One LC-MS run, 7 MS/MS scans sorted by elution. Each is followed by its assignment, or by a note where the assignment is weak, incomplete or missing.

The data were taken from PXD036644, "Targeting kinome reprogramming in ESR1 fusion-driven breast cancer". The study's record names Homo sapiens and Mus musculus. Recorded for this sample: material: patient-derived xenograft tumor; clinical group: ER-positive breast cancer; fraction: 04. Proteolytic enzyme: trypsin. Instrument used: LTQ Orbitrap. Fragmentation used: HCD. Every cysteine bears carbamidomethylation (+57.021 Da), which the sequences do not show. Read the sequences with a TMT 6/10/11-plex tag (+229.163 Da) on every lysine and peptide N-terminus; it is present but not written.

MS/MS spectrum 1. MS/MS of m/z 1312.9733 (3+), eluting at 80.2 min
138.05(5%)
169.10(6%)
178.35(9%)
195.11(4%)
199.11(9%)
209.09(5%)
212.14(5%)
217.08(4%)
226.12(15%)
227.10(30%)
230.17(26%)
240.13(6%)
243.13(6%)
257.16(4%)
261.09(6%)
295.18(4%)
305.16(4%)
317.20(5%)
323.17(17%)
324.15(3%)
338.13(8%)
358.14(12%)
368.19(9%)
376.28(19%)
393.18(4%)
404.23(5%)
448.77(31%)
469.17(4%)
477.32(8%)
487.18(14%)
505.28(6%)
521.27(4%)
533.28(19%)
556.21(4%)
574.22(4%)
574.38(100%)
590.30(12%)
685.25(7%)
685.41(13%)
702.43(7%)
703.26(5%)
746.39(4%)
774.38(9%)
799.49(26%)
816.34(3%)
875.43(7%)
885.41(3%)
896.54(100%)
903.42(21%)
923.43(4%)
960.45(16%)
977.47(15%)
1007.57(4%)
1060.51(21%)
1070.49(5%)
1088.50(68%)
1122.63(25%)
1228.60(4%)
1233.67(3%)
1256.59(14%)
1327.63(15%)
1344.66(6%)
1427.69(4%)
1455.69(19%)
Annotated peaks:
| m/z | ion |
|---|---|
| 376.28 | y1 |
| 477.32 | y2 |
| 574.38 | y3 |
| 702.43 | y4 |
| 799.49 | y5 |
| 896.54 | y6 |
| 448.77 | y6(2+) |
| 1122.63 | y8 |
| 317.20 | b1 |
| 404.23 | b2 |
| 533.28 | b3 |
| 590.30 | b4 |
| 774.38 | b6 |
| 903.42 | b7 |
| 960.45 | b8 |
| 1088.50 | b9 |
| 1256.59 | b11 |
| 1327.63 | b12 |
| 1455.69 | b13 |
| 685.41 | y4-17 |
| 1007.57 | y7-18 |
| 1233.67 | y9-18 |
| 885.41 | b7-18 |
| 1070.49 | b9-18 |
| 505.28 | a3 |
| 746.39 | a6 |
| 875.43 | a7 |
| 1060.51 | a9 |
| 1228.60 | a11 |
| 1427.69 | a13 |
| 169.10 | internal PA |
| 195.11 | internal PP |
| 199.11 | internal PT |
| 209.09 | internal PE-18 |
| 217.08 | internal SE |
| 226.12 | internal QP |
| 227.10 | internal PE |
| 240.13 | internal PAA |
| 243.13 | internal EL |
| 261.09 | internal EM |
| 323.17 | internal PPQ |
| 324.15 | internal PEP |
| 358.14 | internal PEM |
| 368.19 | internal QPAA |
| 487.18 | internal PEME |
| 521.27 | internal PPQPT |
| 574.22 | internal PEMES |
| 703.26 | internal PEMESE |
| 230.17 | cleaved tag |
Peptide: SSEGPSEGQPAAQPEMESELETALEPEPPQPTK isolated at M+1
Assignment confidence: firm, 99%
Modified residues: only the fixed ones
Protein match: Caveolae-associated protein 3 (Cavin3, Q91VJ2)
Residues: 214-246

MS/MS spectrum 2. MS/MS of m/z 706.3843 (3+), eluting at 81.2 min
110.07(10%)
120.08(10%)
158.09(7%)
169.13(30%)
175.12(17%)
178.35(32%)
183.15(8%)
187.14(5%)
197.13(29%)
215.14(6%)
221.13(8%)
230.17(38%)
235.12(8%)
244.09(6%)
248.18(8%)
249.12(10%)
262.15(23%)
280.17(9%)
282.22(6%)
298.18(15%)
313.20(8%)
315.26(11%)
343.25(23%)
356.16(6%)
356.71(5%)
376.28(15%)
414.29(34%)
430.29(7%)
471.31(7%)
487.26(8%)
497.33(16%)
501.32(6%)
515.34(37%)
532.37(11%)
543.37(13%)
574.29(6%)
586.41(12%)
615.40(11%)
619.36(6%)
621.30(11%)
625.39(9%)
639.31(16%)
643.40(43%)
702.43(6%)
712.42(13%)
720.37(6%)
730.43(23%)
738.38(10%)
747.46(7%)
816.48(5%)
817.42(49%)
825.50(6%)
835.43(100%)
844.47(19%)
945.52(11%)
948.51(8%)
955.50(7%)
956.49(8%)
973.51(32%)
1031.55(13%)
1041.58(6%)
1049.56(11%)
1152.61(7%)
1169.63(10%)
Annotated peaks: none
Peptide: unknown

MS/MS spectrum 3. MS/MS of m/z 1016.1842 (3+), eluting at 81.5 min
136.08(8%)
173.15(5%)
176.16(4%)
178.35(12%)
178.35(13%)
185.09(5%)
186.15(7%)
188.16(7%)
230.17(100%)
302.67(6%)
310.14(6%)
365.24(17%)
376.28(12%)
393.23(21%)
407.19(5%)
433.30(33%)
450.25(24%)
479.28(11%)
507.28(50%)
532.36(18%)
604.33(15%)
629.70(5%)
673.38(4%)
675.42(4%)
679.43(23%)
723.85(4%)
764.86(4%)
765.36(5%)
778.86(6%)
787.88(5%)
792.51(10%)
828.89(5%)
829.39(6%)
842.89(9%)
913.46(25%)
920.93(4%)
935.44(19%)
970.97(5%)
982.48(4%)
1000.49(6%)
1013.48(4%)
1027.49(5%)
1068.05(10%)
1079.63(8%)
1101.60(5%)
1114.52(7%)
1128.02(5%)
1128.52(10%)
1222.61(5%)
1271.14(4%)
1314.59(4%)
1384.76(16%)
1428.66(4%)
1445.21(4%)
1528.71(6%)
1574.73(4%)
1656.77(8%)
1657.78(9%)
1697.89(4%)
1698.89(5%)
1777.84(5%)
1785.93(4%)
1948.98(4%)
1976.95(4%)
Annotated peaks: none
Peptide: no confident match

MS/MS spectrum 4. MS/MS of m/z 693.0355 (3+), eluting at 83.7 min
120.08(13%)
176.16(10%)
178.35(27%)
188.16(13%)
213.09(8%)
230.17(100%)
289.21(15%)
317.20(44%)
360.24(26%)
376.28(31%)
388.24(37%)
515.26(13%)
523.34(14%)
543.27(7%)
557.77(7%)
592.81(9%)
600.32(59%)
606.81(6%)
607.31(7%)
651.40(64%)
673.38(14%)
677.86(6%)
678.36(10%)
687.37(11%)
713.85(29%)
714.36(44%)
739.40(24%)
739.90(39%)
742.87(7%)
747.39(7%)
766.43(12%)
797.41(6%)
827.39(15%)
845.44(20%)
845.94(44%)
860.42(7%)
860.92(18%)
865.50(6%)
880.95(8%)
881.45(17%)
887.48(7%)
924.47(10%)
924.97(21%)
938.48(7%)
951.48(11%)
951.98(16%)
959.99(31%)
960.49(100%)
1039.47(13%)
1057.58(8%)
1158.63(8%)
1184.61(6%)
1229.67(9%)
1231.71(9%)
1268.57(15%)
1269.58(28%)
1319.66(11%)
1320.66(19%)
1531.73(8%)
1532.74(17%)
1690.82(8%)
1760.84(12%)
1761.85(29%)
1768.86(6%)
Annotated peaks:
| m/z | ion |
|---|---|
| 376.28 | y1 |
| 523.34 | y2 |
| 651.40 | y4 |
| 887.48 | y6 |
| 1057.58 | y8 |
| 1158.63 | y9 |
| 1229.67 | y10 |
| 739.40 | y12(2+) |
| 845.44 | y14(2+) |
| 880.95 | y15(2+) |
| 317.20 | b1 |
| 388.24 | b2 |
| 600.32 | b4 |
| 747.39 | b5 |
| 289.21 | a1 |
| 360.24 | a2 |
| 687.37 | parent-17(3+) |
| 120.08 | imm F |
| 230.17 | cleaved tag |
| 739.90 | y12(2+) M+1 |
| 881.45 | y15(2+) M+1 |
Peptide: SAPDFTATAVVDGAFK + a sodium ion in place of a proton (+21.982 Da) (site open)
Assignment confidence: good, 90%
Protein match: Peroxiredoxin-2 (Prdx2, Q61171)
Residues: 11-26

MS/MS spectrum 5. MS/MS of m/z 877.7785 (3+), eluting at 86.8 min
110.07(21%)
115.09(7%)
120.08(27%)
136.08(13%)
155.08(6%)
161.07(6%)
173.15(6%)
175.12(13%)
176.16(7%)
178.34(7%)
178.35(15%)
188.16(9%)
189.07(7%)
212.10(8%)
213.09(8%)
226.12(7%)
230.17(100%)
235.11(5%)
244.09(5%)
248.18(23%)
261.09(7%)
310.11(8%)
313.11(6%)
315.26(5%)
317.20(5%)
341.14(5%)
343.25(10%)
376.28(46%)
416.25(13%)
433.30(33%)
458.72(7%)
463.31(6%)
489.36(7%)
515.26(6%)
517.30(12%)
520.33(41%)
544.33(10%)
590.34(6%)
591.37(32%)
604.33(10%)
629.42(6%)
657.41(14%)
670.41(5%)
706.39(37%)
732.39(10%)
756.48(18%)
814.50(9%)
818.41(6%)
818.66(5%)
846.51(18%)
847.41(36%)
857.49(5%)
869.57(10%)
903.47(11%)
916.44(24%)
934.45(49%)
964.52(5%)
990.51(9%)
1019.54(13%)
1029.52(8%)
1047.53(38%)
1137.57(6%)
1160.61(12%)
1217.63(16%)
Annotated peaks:
| m/z | ion |
|---|---|
| 376.28 | y1 |
| 433.30 | y2 |
| 520.33 | y3 |
| 591.37 | y4 |
| 706.39 | y5 |
| 416.25 | b1 |
| 517.30 | b2 |
| 604.33 | b3 |
| 732.39 | b4 |
| 847.41 | b5 |
| 934.45 | b6 |
| 1047.53 | b7 |
| 1160.61 | b8 |
| 1217.63 | b9 |
| 916.44 | b6-18 |
| 1029.52 | b7-18 |
| 1019.54 | a7 |
| 161.07 | internal GM-28 |
| 189.07 | internal GM |
| 235.11 | internal FS |
| 244.09 | internal QD |
| 261.09 | internal ME |
| 120.08 | imm F |
| 230.17 | cleaved tag |
Peptide: WTSQDSLLGMEFSGRDASGK isolated at M+1
Assignment confidence: firm, 99%
Modified residues: only the fixed ones
Protein match: Fatty acid synthase (FASN, P49327)
Residues: 1592-1611

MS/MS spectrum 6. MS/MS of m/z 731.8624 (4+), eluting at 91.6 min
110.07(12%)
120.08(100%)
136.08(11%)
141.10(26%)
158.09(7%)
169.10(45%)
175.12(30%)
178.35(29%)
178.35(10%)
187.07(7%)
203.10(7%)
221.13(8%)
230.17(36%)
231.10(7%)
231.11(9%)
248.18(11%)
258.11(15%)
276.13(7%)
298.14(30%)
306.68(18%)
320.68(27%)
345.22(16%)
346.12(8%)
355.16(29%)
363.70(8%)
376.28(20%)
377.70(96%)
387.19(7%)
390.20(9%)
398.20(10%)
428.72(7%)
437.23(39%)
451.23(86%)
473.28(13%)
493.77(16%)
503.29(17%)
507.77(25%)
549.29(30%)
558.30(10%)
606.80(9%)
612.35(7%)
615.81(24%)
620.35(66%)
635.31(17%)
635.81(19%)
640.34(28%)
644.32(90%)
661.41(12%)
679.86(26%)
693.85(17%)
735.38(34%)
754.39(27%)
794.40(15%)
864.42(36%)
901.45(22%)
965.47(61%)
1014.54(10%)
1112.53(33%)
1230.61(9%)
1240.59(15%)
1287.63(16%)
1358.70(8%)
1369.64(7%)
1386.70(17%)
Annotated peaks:
| m/z | ion |
|---|---|
| 175.12 | y1 |
| 345.22 | y3 |
| 473.28 | y4 |
| 620.35 | y5 |
| 735.38 | y6 |
| 864.42 | y7 |
| 965.47 | y8 |
| 1112.53 | y9 |
| 1240.59 | y11 |
| 1369.64 | y12 |
| 390.20 | b1 |
| 503.29 | b2 |
| 640.34 | b3 |
| 320.68 | b3(2+) |
| 754.39 | b4 |
| 377.70 | b4(2+) |
| 901.45 | b5 |
| 451.23 | b5(2+) |
| 1014.54 | b6 |
| 507.77 | b6(2+) |
| 558.30 | b7(2+) |
| 1230.61 | b8 |
| 615.81 | b8(2+) |
| 1287.63 | b9 |
| 644.32 | b9(2+) |
| 1386.70 | b10 |
| 693.85 | b10(2+) |
| 158.09 | y1-17 |
| 549.29 | b7-18(2+) |
| 606.80 | b8-18(2+) |
| 635.31 | b9-18(2+) |
| 635.81 | b9-17(2+) |
| 612.35 | a3 |
| 1358.70 | a10 |
| 141.10 | internal PA-28 |
| 169.10 | internal PA |
| 187.07 | internal EG |
| 203.10 | internal TE-28 |
| 231.10 | internal TE |
| 258.11 | internal AEG |
| 276.13 | internal FQ |
| 298.14 | internal PAE |
| 346.12 | internal TED |
| 355.16 | internal PAEG |
| 387.19 | internal LTDG |
| 110.07 | imm H |
| 120.08 | imm F |
| 230.17 | cleaved tag |
Peptide: CLHNFLTDGVPAEGAFTEDFQGLR isolated at M+1
Assignment confidence: firm, 99%
Modified residues: only the fixed ones
Protein match: Gasdermin-D (GSDMD, P57764)
Residues: 268-291

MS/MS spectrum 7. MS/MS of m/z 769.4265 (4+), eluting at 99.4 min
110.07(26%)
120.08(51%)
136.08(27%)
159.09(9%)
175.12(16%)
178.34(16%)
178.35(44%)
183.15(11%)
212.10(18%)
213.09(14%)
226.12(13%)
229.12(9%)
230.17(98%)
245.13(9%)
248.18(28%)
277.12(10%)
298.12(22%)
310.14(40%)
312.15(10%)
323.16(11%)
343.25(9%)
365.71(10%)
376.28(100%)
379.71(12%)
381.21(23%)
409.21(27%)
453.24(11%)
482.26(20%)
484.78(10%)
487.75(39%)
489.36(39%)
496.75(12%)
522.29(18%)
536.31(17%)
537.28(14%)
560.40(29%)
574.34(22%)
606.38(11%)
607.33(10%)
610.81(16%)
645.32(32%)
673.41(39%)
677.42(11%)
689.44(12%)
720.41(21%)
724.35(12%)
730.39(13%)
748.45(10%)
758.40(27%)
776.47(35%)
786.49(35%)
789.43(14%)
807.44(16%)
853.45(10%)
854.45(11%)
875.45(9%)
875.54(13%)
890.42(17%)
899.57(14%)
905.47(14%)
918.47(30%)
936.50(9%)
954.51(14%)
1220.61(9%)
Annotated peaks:
| m/z | ion |
|---|---|
| 376.28 | y1 |
| 489.36 | y2 |
| 560.40 | y3 |
| 689.44 | y4 |
| 776.47 | y5 |
| 875.54 | y6 |
| 482.26 | b2 |
| 645.32 | b3 |
| 323.16 | b3(2+) |
| 758.40 | b4 |
| 379.71 | b4(2+) |
| 905.47 | b5 |
| 453.24 | b5(2+) |
| 496.75 | b6(2+) |
| 1220.61 | b8 |
| 610.81 | b8(2+) |
| 487.75 | b6-18(2+) |
| 537.28 | b7-18(2+) |
| 724.35 | b11-18(2+) |
| 213.09 | internal PD |
| 229.12 | internal VE |
| 310.14 | internal PPD |
| 312.15 | internal PDV |
| 409.21 | internal PPDV |
| 522.29 | internal PPDVL |
| 110.07 | imm H |
| 120.08 | imm F |
| 136.08 | imm Y |
| 230.17 | cleaved tag |
Peptide: DHYIFSVESTGVLPPDVLVSEAIK isolated at M+1
Assignment confidence: firm, 99%
Modified residues: only the fixed ones